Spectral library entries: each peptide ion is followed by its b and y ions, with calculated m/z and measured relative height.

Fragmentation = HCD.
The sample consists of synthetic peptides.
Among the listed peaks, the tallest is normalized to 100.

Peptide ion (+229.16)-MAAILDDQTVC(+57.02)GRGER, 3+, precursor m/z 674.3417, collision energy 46
(175.119,37) y1 | (181.095,2) y3++ | (287.656,3) y5++ | (304.162,2) y2
(361.211,21) b1 | (367.672,1) y6++ | (417.206,2) y7++ | (432.248,49) b2
(467.730,1) y8++ | (503.285,100) b3 | (531.759,9) y9++ | (574.306,2) y5
(589.273,5) y10++ | (616.369,48) b4 | (729.453,7) b5 | (734.336,2) y6
(833.405,1) y7 | (844.480,8) b6 | (959.507,7) b7

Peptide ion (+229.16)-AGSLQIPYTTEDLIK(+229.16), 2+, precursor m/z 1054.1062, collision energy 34
(301.207,14) b1 | (358.229,7) b2 | (376.276,61) y1 | (445.261,21) b3
(489.360,18) y2 | (558.345,23) b4 | (602.444,37) y3 | (654.866,1) y9++
(686.403,100) b5 | (717.471,9) y4 | (799.488,69) b6 | (846.513,3) y5
(947.561,5) y6 | (1048.609,5) y7 | (1059.604,3) b8 | (1160.651,2) b9
(1211.672,2) y8 | (1308.725,36) y9 | (1421.809,3) y10 | (1505.769,3) b12

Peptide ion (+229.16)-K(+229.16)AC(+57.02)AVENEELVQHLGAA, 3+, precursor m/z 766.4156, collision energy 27
(161.092,4) y2 | (294.218,3) b1++ | (329.736,3) b2++ | (331.198,9) y4
(409.752,6) b3++ | (445.270,12) b4++ | (468.257,33) y5 | (469.259,7) y9++
(494.804,22) b5++ | (559.326,22) b6++ | (596.315,12) y6 | (616.347,13) b7++
(680.868,27) b8++ | (695.383,6) y7 | (745.390,100) b9++ | (801.932,88) b10++
(808.468,4) y8 | (851.466,64) b11++ | (915.495,78) b12++ | (937.510,3) y9
(984.025,4) b13++ | (988.601,1) b5 | (1180.596,1) y11 | (1309.638,1) y12

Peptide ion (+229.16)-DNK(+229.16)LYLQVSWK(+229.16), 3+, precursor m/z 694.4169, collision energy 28
(345.197,12) b1 | (376.276,25) y1 | (408.753,6) b3++ | (438.761,2) y5++
(459.240,2) b2 | (465.295,21) b4++ | (546.826,45) b5++ | (562.355,21) y2
(603.368,55) b6++ | (649.387,62) y3 | (667.398,100) b7++ | (716.932,75) b8++
(748.456,29) y4 | (760.448,27) b9++ | (853.488,4) b10++ | (869.027,13) y10++
(876.514,15) y5 | (989.598,8) y6 | (1152.661,3) y7 | (1205.729,2) b6

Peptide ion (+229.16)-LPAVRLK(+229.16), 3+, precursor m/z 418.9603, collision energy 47
(343.254,100) b1 | (372.768,2) y4++ | (376.276,44) y1 | (383.760,5) b5++
(440.307,18) b2 | (456.813,17) y6++ | (489.360,33) y2 | (511.344,46) b3
(610.413,7) b4 | (645.461,1) y3 | (912.619,4) y6